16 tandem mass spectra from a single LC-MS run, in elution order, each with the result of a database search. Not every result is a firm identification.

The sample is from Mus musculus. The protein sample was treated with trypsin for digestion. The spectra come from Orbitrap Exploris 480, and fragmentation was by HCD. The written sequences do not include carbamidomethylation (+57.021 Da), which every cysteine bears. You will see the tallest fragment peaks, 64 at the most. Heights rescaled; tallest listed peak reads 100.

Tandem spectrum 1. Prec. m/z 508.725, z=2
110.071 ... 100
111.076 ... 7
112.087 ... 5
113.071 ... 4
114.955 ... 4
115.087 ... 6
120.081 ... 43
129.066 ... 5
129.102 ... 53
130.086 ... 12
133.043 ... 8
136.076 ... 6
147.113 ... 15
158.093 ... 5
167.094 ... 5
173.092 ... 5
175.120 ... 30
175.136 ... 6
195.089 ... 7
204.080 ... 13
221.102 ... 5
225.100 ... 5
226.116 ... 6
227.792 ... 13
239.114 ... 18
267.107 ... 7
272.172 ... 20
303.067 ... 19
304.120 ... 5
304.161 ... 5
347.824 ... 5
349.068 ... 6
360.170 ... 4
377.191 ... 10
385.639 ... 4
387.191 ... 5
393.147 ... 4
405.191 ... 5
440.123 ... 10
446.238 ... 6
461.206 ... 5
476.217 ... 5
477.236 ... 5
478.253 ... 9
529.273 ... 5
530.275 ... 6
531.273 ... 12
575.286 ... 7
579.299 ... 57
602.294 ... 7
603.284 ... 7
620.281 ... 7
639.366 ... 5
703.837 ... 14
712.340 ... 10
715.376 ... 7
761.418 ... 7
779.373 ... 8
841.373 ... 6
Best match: not identified

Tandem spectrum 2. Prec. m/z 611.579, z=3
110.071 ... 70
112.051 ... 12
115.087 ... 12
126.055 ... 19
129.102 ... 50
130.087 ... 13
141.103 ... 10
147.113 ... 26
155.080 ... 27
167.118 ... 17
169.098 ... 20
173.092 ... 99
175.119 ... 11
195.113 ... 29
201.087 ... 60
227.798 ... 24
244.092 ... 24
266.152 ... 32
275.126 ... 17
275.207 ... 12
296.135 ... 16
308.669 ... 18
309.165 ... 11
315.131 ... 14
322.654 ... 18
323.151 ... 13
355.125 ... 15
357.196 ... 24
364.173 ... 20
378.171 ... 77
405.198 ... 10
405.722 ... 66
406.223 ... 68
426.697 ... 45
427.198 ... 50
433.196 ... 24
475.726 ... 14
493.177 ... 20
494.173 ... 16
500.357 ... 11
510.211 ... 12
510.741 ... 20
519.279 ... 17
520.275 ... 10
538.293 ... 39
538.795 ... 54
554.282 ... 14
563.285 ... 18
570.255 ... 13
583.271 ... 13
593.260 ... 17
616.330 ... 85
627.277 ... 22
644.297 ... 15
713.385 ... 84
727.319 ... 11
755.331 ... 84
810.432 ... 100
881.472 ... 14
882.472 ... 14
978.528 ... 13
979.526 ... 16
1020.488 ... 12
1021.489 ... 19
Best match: none found

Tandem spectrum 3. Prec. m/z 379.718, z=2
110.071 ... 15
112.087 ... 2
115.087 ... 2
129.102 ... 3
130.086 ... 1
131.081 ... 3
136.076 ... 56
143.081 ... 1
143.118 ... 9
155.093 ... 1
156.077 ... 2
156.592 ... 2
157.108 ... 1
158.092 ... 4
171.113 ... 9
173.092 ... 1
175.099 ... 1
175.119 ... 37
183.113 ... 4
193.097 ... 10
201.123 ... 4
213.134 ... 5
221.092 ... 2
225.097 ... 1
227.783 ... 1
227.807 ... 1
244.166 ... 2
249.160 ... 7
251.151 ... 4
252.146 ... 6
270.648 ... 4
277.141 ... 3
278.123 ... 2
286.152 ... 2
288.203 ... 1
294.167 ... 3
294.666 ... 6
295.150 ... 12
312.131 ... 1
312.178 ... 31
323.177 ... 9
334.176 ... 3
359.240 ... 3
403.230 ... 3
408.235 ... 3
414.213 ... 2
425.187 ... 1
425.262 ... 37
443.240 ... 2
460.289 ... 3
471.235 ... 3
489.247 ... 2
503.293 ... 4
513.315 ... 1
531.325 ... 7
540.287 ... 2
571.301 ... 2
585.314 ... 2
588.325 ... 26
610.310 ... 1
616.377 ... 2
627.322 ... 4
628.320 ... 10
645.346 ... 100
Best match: unknown

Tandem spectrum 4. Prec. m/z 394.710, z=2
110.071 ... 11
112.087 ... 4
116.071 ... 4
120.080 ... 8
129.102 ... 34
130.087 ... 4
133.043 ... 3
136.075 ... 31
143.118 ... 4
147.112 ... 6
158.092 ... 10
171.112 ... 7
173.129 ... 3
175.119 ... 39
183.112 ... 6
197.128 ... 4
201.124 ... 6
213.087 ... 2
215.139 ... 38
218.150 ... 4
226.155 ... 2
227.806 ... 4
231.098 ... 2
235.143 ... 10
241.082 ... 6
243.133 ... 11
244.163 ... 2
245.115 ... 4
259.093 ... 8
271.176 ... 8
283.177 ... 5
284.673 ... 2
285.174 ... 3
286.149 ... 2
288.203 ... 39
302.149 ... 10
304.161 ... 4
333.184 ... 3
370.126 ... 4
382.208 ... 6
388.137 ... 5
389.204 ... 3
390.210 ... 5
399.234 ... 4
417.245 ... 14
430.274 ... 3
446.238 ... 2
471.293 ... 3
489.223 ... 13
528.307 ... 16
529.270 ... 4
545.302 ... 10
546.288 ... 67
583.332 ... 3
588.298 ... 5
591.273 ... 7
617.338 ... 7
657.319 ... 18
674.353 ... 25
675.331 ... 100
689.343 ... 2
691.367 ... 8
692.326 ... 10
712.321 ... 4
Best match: IEEQAAK (prob. 85%)
Modified residues: none
Backbone bonds with an ion: 5 of 6
Stretches of unproven order: Q4-A5
Peak identities:
129.10 y1-18
130.09 y1-17
147.11 y1
201.12 y2-17
215.14 a2
218.15 y2
243.13 b2
271.18 y3-18
399.23 y4-18
417.25 y4
546.29 y5
657.32 y6-18
675.33 y6

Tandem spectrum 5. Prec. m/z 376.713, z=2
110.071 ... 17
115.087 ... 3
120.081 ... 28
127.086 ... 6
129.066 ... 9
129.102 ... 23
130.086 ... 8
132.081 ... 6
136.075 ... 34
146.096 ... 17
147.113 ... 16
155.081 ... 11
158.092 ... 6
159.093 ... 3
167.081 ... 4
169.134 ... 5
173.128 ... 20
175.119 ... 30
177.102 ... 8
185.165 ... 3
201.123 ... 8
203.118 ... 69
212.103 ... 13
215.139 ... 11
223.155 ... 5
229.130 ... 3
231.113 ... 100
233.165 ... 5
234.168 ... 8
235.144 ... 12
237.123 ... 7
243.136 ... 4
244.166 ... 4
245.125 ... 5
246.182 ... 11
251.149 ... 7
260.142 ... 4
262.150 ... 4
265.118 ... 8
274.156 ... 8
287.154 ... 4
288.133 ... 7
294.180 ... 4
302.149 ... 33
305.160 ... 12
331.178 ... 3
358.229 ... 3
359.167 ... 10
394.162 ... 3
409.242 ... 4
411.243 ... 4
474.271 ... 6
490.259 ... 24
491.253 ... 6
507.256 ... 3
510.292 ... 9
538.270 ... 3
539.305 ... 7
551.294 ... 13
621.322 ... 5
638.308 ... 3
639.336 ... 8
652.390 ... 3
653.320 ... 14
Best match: no peptide assigned

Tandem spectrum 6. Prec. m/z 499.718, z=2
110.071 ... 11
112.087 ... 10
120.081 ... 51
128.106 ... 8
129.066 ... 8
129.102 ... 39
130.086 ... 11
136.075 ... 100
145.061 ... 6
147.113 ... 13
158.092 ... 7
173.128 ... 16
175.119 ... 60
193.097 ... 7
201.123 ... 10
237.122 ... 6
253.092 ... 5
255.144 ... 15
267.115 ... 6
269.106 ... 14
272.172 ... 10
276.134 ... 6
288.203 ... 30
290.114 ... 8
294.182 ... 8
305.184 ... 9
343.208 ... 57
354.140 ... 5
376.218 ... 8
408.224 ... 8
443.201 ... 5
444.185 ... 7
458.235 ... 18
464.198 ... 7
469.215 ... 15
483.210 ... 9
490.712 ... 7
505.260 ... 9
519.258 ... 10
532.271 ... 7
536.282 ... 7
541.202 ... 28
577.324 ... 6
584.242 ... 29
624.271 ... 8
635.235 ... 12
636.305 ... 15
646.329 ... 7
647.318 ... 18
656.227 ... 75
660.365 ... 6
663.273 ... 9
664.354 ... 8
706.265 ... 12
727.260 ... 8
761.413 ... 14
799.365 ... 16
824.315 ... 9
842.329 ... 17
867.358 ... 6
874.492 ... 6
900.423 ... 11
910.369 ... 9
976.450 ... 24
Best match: no peptide assigned
A peptide near this m/z would explain some peaks: VTYMEASAK (2+), giving y1 147.11, b2 201.12, y3 305.18, y4 376.22, y5 505.26, b5 624.27, y6 636.31, y7 799.37

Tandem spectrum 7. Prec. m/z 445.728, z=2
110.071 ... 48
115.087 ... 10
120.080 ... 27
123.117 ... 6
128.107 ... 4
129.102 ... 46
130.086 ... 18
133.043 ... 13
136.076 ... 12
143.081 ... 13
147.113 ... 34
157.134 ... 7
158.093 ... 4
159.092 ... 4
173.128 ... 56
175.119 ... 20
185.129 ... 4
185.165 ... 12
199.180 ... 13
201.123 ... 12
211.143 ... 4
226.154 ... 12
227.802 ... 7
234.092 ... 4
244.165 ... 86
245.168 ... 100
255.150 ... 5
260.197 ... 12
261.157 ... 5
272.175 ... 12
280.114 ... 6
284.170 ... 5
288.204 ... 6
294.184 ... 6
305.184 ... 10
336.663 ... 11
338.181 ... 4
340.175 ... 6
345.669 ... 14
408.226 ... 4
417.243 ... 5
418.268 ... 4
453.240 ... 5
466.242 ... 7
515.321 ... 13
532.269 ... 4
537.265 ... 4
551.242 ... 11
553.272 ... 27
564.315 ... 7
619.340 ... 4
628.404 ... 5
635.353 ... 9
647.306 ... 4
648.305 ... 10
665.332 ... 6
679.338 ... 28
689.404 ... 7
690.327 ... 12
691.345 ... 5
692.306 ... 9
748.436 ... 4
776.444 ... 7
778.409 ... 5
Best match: HSITNYR (prob. 25%)
Peak identities:
110.07 Imm-H
136.08 Imm-Y
158.09 y1-17
175.12 y1
338.18 b3
553.27 b5
Likely co-fragmented peptide: CTLPLTGK (2+), giving y1 147.11, y3 305.18, y4 418.27, y5 515.32, y6 628.40

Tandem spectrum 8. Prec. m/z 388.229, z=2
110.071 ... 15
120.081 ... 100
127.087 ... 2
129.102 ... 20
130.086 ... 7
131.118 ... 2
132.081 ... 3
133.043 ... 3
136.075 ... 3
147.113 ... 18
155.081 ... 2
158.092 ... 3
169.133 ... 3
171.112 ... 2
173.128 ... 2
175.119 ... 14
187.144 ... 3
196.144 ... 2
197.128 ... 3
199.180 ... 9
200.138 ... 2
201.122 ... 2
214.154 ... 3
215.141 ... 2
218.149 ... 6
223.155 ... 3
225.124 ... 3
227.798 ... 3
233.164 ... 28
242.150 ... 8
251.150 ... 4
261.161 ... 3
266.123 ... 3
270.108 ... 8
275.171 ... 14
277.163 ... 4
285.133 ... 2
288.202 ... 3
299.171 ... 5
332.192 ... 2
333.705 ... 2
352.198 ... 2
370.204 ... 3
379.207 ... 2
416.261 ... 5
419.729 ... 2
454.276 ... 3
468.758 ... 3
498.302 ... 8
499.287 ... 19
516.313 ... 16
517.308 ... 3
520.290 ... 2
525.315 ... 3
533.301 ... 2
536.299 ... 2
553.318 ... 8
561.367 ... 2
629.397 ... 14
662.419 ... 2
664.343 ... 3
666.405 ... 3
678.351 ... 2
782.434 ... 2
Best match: no peptide assigned

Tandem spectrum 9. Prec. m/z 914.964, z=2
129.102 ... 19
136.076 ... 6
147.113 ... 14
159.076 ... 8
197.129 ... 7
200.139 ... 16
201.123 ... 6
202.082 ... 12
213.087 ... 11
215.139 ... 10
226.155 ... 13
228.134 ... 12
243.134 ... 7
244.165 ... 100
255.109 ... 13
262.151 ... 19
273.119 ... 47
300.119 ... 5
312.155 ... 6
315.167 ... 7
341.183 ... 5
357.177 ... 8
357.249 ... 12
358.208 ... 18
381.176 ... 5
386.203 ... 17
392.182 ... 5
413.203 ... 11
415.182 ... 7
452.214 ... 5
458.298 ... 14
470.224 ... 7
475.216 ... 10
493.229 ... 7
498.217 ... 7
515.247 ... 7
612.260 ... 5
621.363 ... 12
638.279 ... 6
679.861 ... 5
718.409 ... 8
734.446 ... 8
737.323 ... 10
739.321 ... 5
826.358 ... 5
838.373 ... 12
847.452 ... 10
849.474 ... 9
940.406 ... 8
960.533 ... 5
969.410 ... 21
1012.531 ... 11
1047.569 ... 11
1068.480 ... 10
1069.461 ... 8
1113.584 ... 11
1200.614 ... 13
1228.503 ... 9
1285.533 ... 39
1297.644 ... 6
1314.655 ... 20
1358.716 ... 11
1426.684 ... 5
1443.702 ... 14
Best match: no reliable match
A peptide near this m/z would explain some peaks: ASNLENSTYDLYTIPK (2+), giving y1 147.11, b2 159.08, y2 244.17, b3 273.12, y3 357.25, b4 386.20, y4 458.30, b5 515.25, y5 621.36, y6 734.45, y7 849.47, y8 1012.53, y9 1113.58, y10 1200.61, y11 1314.66, y12 1443.70

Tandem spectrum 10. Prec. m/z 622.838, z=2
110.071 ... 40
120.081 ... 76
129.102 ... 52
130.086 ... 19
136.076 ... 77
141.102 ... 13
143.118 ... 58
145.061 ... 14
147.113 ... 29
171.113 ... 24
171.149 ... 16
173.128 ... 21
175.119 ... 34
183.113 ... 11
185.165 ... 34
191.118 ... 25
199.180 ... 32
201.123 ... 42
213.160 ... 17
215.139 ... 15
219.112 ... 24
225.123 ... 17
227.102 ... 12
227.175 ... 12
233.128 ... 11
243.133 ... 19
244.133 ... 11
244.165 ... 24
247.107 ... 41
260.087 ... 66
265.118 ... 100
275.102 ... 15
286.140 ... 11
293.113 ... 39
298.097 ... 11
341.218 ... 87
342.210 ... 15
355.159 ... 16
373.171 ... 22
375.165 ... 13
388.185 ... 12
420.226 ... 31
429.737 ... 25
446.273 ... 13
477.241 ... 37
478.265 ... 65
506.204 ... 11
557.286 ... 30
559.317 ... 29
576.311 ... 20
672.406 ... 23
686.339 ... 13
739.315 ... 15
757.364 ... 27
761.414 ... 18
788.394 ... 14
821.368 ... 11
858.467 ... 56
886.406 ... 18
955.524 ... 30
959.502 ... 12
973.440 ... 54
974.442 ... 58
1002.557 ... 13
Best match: AFAPPSLDLASR (prob. 85%)
Modified residues: none
Backbone bonds with an ion: 6 of 11
Stretches of unproven order: A1-F2, S6-D8, L9-S11
Peak identities:
120.08 Imm-F
175.12 y1
191.12 a2
219.11 b2
429.74 y8^2
446.27 y4
478.27 y9^2
761.41 y7
858.47 y8
955.52 y9
Likely co-fragmented peptide: EYLLSGDISEAEHCLK (3+), giving y1 147.11, b2 293.11, y3 420.23, y4 557.29, y6 757.36, y7 886.41, y8 973.44

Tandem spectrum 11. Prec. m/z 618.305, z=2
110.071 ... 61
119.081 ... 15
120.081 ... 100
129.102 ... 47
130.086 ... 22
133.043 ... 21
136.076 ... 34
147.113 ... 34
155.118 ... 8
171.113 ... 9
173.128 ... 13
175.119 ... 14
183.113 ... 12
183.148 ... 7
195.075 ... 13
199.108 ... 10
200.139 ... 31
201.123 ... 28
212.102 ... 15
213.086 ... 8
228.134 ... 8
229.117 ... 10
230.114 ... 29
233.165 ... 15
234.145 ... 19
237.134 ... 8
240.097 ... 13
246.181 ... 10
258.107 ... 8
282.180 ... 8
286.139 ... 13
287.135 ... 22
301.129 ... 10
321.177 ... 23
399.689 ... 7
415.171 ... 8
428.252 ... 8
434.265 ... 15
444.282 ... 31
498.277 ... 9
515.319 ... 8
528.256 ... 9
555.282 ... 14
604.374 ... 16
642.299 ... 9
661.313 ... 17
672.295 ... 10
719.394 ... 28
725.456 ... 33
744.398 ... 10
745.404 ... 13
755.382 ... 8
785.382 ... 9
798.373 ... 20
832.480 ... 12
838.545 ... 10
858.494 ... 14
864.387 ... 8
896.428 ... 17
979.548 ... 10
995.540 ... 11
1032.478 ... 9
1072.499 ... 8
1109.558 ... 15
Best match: KEPGETLSCSK (prob. 50%); else QEYTHKAGSSK (prob. 10%)
The fragments do not clearly separate these candidates.
Peak identities for the leading candidate:
129.10 y1-18
130.09 y1-17
133.04 Imm-C(cam)
147.11 y1
234.15 y2
642.30 b6
755.38 b7
864.39 y8-17
Likely co-fragmented peptide: NLYHNLCTSLFPTIHGNDEVK (4+), giving b2 228.13, y2 246.18, b4 528.26, y6 661.31, y7 798.37, y10 1109.56

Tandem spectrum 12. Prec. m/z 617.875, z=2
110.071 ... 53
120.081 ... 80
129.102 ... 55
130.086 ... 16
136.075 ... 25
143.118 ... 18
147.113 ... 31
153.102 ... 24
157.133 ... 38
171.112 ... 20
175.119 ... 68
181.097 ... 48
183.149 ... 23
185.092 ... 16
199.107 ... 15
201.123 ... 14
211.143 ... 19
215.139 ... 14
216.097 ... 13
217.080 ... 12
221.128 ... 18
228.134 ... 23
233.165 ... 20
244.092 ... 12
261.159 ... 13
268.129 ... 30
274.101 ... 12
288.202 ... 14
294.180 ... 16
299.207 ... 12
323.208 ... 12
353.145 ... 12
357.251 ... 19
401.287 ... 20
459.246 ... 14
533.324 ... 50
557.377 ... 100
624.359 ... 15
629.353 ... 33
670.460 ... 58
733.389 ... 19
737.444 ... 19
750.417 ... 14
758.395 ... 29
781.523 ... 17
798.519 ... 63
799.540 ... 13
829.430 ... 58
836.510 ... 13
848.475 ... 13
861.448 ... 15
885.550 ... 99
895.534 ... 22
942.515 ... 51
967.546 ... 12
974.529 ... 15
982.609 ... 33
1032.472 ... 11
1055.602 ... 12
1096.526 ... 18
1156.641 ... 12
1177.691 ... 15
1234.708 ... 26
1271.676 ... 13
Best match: NEPLLTPIPLK (prob. 50%)
Peak identities:
129.10 y1-18
130.09 y1-17
147.11 y1
216.10 a2
244.09 b2
357.25 y3
781.52 y7
Likely co-fragmented peptide: IGGVQQDTILAEGLHFR (3+), giving b2 171.11, y1 175.12, b3 228.13, y3 459.25, y5 629.35, y6 758.40, y7 829.43, y8 942.52, y9 1055.60, y10 1156.64, y11 1271.68

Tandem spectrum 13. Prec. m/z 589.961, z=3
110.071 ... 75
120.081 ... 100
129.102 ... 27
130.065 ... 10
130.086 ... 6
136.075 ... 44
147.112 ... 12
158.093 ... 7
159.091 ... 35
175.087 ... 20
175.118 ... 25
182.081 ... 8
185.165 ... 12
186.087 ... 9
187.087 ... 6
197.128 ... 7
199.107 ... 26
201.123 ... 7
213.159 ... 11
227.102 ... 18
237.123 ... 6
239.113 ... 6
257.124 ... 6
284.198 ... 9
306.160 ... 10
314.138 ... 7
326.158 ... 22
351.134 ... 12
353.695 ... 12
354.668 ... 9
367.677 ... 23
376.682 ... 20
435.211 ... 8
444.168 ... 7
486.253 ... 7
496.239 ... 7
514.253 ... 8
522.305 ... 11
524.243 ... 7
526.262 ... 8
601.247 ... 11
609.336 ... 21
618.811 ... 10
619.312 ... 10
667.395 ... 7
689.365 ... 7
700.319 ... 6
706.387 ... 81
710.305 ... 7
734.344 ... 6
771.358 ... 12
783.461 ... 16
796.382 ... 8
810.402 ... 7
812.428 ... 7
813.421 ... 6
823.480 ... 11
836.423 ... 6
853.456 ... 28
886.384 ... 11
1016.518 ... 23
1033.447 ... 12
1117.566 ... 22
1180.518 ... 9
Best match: none found
A peptide near this m/z would explain some peaks: FWNAAFFDAVHCER (3+), giving y1 175.12, y4 601.25, y5 700.32, y6 771.36, y7 886.38, y8 1033.45, y9 1180.52

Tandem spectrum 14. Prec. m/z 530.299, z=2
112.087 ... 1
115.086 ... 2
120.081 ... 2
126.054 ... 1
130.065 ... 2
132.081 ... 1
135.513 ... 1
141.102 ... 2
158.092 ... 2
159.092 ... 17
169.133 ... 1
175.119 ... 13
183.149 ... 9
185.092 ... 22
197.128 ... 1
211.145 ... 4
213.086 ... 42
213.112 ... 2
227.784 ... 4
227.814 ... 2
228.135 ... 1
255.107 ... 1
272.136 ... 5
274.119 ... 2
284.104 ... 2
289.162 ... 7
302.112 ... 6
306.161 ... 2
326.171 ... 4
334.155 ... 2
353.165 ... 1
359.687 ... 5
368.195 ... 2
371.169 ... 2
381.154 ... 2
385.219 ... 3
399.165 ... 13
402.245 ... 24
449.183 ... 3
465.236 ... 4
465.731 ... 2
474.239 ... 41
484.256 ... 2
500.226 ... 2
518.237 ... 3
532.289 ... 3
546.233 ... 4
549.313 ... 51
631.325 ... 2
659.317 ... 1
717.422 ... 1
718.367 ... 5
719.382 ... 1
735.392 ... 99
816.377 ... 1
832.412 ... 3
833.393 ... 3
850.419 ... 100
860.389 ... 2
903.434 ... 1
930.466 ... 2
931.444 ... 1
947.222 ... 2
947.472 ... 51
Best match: not identified
A peptide near this m/z would explain some peaks: IPDWFLNR (2+), giving y1 175.12, b2 211.15, y2 289.16, b3 326.17, y3 402.25, y4 549.31, b5 659.32, y5 735.39, y6 850.42, y7 947.47

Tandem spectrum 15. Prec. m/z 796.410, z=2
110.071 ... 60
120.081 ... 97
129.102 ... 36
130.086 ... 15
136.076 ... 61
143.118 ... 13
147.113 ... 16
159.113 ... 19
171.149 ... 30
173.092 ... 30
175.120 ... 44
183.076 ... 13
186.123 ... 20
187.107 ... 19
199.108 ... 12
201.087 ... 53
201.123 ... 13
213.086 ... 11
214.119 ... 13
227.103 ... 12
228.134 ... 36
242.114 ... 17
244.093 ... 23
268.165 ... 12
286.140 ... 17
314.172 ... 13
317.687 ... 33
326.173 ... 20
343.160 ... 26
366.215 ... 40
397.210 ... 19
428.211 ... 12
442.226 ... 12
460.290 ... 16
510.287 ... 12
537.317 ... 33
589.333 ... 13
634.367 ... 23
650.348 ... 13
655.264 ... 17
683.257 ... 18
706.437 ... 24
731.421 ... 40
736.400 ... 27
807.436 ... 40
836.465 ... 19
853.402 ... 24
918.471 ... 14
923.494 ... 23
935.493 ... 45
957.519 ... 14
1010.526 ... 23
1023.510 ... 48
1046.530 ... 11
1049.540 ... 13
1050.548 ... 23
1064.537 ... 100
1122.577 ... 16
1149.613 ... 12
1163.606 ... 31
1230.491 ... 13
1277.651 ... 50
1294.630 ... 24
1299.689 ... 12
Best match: no reliable match

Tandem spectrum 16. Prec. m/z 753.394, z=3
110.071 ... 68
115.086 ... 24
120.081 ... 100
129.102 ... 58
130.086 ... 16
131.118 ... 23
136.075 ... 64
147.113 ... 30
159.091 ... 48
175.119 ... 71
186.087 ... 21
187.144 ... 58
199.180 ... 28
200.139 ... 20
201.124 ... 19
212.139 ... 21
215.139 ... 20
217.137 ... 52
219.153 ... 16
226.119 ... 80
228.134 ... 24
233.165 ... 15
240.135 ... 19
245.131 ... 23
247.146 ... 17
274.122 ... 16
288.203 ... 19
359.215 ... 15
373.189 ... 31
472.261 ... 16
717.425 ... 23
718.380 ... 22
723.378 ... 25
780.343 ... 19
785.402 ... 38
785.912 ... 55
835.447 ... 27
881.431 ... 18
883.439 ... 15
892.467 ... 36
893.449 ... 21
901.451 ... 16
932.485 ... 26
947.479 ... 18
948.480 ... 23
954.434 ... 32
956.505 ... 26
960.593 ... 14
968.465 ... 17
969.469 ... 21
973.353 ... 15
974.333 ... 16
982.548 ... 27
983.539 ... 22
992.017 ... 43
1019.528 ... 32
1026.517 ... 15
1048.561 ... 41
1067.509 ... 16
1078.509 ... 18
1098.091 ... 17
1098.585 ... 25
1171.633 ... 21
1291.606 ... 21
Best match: ANKLQNELDNVSTLLEEAEK (prob. 50%)
Peak identities:
129.10 y1-18
130.09 y1-17
147.11 y1
186.09 b2
883.44 b16-17^2
932.49 y8
947.48 b17-18^2
956.51 b17^2
992.02 b18^2
1019.53 y9
1026.52 b9